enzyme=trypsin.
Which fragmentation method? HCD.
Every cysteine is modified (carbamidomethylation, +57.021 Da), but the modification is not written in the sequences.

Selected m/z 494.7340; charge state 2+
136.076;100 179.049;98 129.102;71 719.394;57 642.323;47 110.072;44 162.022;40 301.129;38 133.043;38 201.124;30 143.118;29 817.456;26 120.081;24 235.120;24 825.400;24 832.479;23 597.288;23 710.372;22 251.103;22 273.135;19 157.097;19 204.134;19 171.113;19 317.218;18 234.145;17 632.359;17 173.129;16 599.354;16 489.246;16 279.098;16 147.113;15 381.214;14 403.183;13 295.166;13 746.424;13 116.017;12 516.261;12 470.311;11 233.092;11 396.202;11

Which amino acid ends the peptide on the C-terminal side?
The residue is lysine (K).

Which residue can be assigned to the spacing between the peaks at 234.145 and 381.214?
Gap: 147.069 | Match: phenylalanine (F) | Residue mass: 147.068

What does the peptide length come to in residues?
Number of residues: 8.

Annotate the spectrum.
147.11: y1, 234.15: y2, 381.21: y3, 597.29: y5, 710.37: y6, 825.40: y7, 279.10: b2, 129.10: y1-H2O, 251.10: a2, 120.08: imm F, 136.08: imm Y

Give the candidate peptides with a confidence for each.
YDITDFSK [99%]